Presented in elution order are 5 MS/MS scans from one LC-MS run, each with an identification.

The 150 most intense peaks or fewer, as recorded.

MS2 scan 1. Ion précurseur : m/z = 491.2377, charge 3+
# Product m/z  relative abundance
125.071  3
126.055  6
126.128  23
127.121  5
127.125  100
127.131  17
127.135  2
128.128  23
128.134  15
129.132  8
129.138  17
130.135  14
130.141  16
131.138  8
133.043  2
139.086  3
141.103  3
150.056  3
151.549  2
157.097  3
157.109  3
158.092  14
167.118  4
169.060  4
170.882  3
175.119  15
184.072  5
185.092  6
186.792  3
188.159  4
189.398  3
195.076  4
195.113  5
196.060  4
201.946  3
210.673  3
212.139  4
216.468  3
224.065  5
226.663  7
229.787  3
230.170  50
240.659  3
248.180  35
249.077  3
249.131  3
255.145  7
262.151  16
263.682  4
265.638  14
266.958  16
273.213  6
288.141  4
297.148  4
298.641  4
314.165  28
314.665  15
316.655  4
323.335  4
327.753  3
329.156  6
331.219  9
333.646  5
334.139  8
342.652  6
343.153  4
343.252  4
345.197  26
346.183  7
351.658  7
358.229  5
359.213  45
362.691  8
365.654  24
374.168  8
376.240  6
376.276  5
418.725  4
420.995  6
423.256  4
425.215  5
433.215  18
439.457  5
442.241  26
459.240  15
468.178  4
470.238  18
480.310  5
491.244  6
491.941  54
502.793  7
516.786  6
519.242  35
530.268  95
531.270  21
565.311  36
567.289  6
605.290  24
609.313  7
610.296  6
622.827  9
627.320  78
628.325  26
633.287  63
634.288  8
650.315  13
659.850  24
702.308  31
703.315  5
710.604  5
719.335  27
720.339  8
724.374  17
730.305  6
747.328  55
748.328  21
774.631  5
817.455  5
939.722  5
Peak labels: 127.125 reporter, 530.268 y6, 627.320 y7, 633.287 b3, 747.328 b4, 230.170 cleaved tag, 359.213 b1, 519.242 b2, 314.165 y7++, 719.335 a4, 628.325 y7 M+1, 605.290 a3, 126.128 reporter, 128.128 reporter, 531.270 y6 M+1, 748.328 b4 M+1, 433.215 y5, 724.374 y8, 129.138 reporter, 127.131 reporter, 130.141 reporter, 128.134 reporter, 175.119 y1, 314.665 y7++ M+1, 158.092 y1-NH3, 130.135 reporter, 265.638 y6++, 331.219 a1, 129.132 reporter, 720.339 a4 M+1, 362.691 y8++, 634.288 b3 M+1, 131.138 reporter, 609.313 y7-H2O, 346.183 y4, 730.305 b4-NH3, 329.156 y4-NH3, 185.092 int(PS), 610.296 y7-NH3, 127.121 reporter, 195.113 int(PP), 167.118 int(PP-CO), 157.097 int(PS-CO), 157.109 y1-H2O, 127.135 reporter, 133.043 imm C(cam)
Likeliest peptide: [+229.1629]-EC[+57.0215]NNPPPSGGGR with an M+1 precursor
Est. probability: 99%
Also possible: n/a
Molecular formula: C56[13C]4H96N19[15N]O21S
Calculated mass: 1469.6884 Da
Matched intensity: 62%
Cleavages seen: 9 of 11
Protein's organism: Homo sapiens

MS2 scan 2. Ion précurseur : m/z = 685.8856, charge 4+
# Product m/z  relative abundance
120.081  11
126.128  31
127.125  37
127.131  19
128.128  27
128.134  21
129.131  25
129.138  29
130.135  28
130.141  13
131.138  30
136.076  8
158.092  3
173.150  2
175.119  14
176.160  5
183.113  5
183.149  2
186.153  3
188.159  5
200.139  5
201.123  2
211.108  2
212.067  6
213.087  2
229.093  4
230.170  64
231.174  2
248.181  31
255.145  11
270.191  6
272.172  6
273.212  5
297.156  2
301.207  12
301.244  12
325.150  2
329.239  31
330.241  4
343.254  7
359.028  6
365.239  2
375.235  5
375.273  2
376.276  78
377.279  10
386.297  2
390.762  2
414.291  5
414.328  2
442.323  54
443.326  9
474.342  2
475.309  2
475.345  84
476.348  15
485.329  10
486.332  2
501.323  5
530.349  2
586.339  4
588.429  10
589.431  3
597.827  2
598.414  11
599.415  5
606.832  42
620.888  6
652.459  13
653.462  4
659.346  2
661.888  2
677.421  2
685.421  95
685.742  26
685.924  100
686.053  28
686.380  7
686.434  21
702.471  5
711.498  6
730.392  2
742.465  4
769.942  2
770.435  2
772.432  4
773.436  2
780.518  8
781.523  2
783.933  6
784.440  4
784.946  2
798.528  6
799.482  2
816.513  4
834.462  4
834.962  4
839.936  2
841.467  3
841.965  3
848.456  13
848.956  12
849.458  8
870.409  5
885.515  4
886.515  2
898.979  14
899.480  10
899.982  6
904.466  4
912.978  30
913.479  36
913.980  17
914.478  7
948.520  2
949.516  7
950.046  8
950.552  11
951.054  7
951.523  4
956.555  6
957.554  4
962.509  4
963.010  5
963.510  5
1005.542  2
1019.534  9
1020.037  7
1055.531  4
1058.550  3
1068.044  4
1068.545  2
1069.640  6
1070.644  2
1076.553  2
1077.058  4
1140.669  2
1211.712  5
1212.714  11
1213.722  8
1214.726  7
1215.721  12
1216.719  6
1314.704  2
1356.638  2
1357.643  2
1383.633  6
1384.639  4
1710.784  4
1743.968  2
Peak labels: 475.345 y2, 376.276 y1, 230.170 cleaved tag, 442.323 b2, 127.125 reporter, 913.479 b13++ M+1, 329.239 b1, 126.128 reporter, 912.978 b13++, 131.138 reporter, 129.138 reporter, 130.135 reporter, 128.128 reporter, 129.131 reporter, 128.134 reporter, 127.131 reporter, 913.980 b13++ M+2, 476.348 y2 M+1, 130.141 reporter, 652.459 b4, 848.456 b12++, 848.956 b12++ M+1, 301.244 a1, 377.279 y1 M+1, 588.429 y3, 443.326 b2 M+1, 1019.534 b15++, 780.518 b5, 849.458 b12++ M+2, 914.478 b13++ M+3, 1020.037 b15++ M+1, 783.933 b11++, 270.191 int(IR), 702.471 y4, 963.010 b14++ M+1, 963.510 b14++ M+2, 834.462 y12-H2O++, 962.509 b14++, 1068.044 b16-NH3++, 1077.058 b16++ M+1, 784.440 b11++ M+1, 653.462 b4 M+1, 816.513 y5, 834.962 y12-H2O++ M+1, 229.093 int(NN), 904.466 b13-NH3++, 330.241 b1 M+1, 589.431 y3 M+1, 784.946 b11++ M+2, 781.523 b5 M+1, 231.174 cleaved tag M+1, 1076.553 b16++, 839.936 b12-NH3++, 799.482 y5-NH3, 414.328 a2, 1068.545 b16-NH3++ M+1
Likeliest peptide: [+229.1629]-VIPIQC[+57.0215]NIRNEEEVNNLVK[+229.1629] with an M+1 precursor
Est. probability: 99%
Also possible: n/a
Molecular formula: C113[13C]8H205N31[15N]2O36S
Calculated mass: 2738.5155 Da
Matched intensity: 54%
Cleavages seen: 12 of 18
Protein's organism: Homo sapiens

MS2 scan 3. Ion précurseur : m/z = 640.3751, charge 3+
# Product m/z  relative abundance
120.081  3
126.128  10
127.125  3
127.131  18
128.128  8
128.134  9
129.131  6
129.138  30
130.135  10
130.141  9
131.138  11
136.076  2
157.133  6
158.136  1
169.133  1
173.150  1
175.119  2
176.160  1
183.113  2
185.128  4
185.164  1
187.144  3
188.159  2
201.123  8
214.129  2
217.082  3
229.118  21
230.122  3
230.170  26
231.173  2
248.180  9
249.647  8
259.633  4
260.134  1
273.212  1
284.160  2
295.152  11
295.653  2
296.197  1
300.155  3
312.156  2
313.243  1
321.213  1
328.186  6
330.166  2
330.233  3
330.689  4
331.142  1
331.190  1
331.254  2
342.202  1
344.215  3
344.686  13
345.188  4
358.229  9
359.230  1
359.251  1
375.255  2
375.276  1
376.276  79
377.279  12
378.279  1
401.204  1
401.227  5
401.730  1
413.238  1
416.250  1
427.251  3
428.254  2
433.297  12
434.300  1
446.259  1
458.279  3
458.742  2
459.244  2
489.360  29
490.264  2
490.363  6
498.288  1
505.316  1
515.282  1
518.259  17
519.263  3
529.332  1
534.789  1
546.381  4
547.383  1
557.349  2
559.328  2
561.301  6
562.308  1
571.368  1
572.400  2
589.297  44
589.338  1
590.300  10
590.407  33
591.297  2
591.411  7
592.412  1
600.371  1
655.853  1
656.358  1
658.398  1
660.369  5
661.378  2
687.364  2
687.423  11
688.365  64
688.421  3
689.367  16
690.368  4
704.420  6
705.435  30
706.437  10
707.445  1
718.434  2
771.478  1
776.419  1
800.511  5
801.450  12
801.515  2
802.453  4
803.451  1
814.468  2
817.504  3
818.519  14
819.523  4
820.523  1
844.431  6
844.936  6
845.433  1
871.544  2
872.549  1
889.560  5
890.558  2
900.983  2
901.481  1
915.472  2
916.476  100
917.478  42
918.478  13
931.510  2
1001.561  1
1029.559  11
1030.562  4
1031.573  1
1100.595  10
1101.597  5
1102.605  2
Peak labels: 916.476 b6, 376.276 y1, 688.365 b4, 589.297 b3, 917.478 b6 M+1, 590.407 y3, 705.435 y4, 129.138 reporter, 489.360 y2, 230.170 cleaved tag, 229.118 int(LD), 127.131 reporter, 518.259 b2, 689.367 b4 M+1, 818.519 y5, 918.478 b6 M+2, 377.279 y1 M+1, 801.450 b5, 687.423 y4-H2O, 131.138 reporter, 1029.559 b7, 590.300 b3 M+1, 706.437 y4 M+1, 130.135 reporter, 126.128 reporter, 1100.595 b8, 358.229 b1, 128.134 reporter, 130.141 reporter, 128.128 reporter, 201.123 int(LD-CO), 591.411 y3 M+1, 490.363 y2 M+1, 129.131 reporter, 561.301 a3, 328.186 int(VLD), 157.133 int(LA-CO), 660.369 a4, 1101.597 b8 M+1, 889.560 y6, 800.511 y5-H2O, 1030.562 b7 M+1, 819.523 y5 M+1, 802.453 b5 M+1, 690.368 b4 M+2, 185.128 int(LA), 300.155 int(DLA), 217.082 int(DT), 519.263 b2 M+1, 127.125 reporter, 344.215 y4-H2O++, 330.233 a1, 230.122 int(LD) M+1, 688.421 y4-H2O M+1, 312.156 int(LDT-H2O), 490.264 a2, 661.378 a4 M+1, 871.544 y6-H2O, 330.166 int(LDT), 801.515 y5-H2O M+1, 890.558 y6 M+1, 1102.605 b8 M+2, 231.173 cleaved tag M+1, 572.400 y3-H2O, 359.251 y1-NH3, 1001.561 a7, 562.308 a3 M+1, 378.279 y1 M+2, 803.451 b5 M+2, 413.238 int(LDLA), 359.230 b1 M+1, 331.142 int(C[+57.0215]AV), 1031.573 b7 M+2, 401.204 int(ALDT), 707.445 y4 M+2, 158.136 int(LA-CO) M+1, 592.412 y3 M+2, 342.202 int(LDL), 820.523 y5 M+2, 872.549 y6-H2O M+1
Likeliest peptide: [+229.1629]-QC[+57.0215]AVLDLALDTIK[+229.1629] with an M+1 precursor
Est. probability: 99%
Also possible: n/a
Molecular formula: C79[13C]8H150N18[15N]2O25S
Calculated mass: 1917.1011 Da
Matched intensity: 83%
Cleavages seen: 12 of 12
Protein's organism: Homo sapiens

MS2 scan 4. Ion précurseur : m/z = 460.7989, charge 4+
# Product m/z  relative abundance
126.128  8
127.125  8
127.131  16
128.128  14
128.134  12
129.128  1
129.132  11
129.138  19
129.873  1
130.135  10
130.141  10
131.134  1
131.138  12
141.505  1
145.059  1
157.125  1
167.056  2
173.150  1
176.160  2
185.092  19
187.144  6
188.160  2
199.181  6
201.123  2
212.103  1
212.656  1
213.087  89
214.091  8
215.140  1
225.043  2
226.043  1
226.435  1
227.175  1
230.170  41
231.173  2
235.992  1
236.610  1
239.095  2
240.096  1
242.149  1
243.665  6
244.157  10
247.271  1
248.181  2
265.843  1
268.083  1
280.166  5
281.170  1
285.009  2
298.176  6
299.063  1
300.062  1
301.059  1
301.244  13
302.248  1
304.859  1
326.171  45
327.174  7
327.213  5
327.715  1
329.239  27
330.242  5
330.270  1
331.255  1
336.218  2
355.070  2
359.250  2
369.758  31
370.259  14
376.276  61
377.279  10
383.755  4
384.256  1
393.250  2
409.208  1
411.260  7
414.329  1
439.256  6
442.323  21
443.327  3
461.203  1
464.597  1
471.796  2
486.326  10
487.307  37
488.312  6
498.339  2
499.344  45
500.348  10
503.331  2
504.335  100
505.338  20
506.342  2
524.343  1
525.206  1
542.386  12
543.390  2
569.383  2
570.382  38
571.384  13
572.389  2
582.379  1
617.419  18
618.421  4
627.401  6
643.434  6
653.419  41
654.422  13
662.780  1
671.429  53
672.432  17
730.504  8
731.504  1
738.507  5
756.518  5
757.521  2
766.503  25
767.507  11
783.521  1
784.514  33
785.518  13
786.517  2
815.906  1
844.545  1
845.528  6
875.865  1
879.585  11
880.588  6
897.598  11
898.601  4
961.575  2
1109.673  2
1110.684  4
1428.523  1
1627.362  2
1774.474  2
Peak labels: 504.335 y2, 213.087 int(PD), 376.276 y1, 671.429 b5, 499.344 b3, 326.171 int(LPD), 230.170 cleaved tag, 653.419 b5-H2O, 570.382 b4, 487.307 y2-NH3, 784.514 b6, 329.239 b1, 766.503 b6-H2O, 442.323 b2, 505.338 y2 M+1, 129.138 reporter, 185.092 int(PD-CO), 617.419 y3, 672.432 b5 M+1, 127.131 reporter, 128.128 reporter, 785.518 b6 M+1, 301.244 a1, 654.422 b5-H2O M+1, 571.384 b4 M+1, 131.138 reporter, 128.134 reporter, 542.386 a4, 767.507 b6-H2O M+1, 129.132 reporter, 879.585 b7-H2O, 897.598 b7, 130.135 reporter, 486.326 y2-H2O, 130.141 reporter, 377.279 y1 M+1, 500.348 b3 M+1, 244.157 y2-NH3++, 126.128 reporter, 730.504 y4, 214.091 int(PD) M+1, 127.125 reporter, 327.174 int(LPD) M+1, 880.588 b7-H2O M+1, 488.312 y2-NH3 M+1, 845.528 y5, 643.434 a5, 199.181 int(LL-CO), 439.256 int(LLPD), 187.144 int(TL-CO), 756.518 a6, 330.242 b1 M+1, 1110.684 b9 M+1, 618.421 y3 M+1, 898.601 b7 M+1, 443.327 b2 M+1, 1109.673 b9, 572.389 b4 M+2, 471.796 y6++, 786.517 b6 M+2, 231.173 cleaved tag M+1, 543.390 a4 M+1, 506.342 y2 M+2, 757.521 a6 M+1, 359.250 y1-NH3, 731.504 y4 M+1, 414.329 a2, 215.140 int(TL), 302.248 a1 M+1, 242.149 int(IQ), 131.134 reporter, 227.175 int(LL), 129.128 reporter
Likeliest peptide: [+229.1629]-VLGATLLPDLIQK[+229.1629] with an M+1 precursor
Est. probability: 99%
Also possible: n/a
Molecular formula: C80[13C]8H153N17[15N]2O22
Calculated mass: 1838.1647 Da
Matched intensity: 87%
Cleavages seen: 12 of 12
Protein's organism: Homo sapiens

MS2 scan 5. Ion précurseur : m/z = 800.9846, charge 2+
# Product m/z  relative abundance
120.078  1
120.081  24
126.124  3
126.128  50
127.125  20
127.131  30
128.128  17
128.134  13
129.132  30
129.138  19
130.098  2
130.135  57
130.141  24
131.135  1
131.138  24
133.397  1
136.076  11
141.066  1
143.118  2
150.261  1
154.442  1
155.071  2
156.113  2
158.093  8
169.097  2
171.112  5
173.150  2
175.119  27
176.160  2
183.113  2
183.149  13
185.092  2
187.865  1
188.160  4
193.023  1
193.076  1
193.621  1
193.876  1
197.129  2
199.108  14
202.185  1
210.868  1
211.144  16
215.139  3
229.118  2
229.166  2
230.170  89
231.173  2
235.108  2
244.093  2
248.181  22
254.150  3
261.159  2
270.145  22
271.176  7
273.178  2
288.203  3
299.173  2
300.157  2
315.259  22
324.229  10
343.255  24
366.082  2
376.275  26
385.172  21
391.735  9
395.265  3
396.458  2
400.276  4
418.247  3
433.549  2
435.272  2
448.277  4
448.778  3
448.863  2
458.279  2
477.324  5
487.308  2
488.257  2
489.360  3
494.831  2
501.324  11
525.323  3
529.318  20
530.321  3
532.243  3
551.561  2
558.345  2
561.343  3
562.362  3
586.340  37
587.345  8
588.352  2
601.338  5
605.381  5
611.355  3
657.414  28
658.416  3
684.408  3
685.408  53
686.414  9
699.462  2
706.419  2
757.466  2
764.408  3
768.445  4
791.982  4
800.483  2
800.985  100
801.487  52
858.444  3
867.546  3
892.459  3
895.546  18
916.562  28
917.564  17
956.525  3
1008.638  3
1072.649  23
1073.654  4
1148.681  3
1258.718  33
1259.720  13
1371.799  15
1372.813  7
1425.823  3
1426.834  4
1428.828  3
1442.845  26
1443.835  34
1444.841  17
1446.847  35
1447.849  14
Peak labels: 800.985 precursor++, 230.170 cleaved tag, 130.135 reporter, 685.408 b5, 801.487 precursor++ M+1, 126.128 reporter, 586.340 b4, 1258.718 y12, 127.131 reporter, 129.132 reporter, 657.414 a5, 916.562 y8, 175.119 y1, 343.255 b1, 120.081 imm F, 130.141 reporter, 131.138 reporter, 1072.649 y10, 315.259 a1, 529.318 b3, 127.125 reporter, 129.138 reporter, 895.546 b7, 128.128 reporter, 917.564 y8 M+1, 211.144 int(PI), 183.149 int(PI-CO), 1259.720 y12 M+1, 128.134 reporter, 501.324 a3, 324.229 int(PIL), 686.414 b5 M+1, 587.345 b4 M+1, 158.093 y1-NH3, 271.176 y2-NH3, 1073.654 y10 M+1, 791.982 precursor-H2O++, 400.276 b2, 867.546 a7, 395.265 int(PILA), 530.321 b3 M+1, 254.150 int(GVP), 418.247 y3-NH3, 288.203 y2, 126.124 reporter, 1008.638 b8, 1148.681 b10-H2O, 658.416 a5 M+1, 588.352 b4 M+2, 244.093 int(GEG), 558.345 a4, 435.272 y3, 706.419 y6, 235.108 int(SF), 261.159 int(FL), 231.173 cleaved tag M+1, 197.129 int(VP), 131.135 reporter
Likeliest peptide: [+229.1629]-LGEGVPILASFLR
Est. probability: 99%
Also possible: n/a
Molecular formula: C72[13C]4H126N17[15N]O19
Calculated mass: 1599.9551 Da
Matched intensity: 71%
Cleavages seen: 10 of 12
Protein's organism: Homo sapiens

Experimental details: The analysed material came from Homo sapiens. Protein digestion was performed with trypsin. Recorded with HCD fragmentation (instrument: Q Exactive).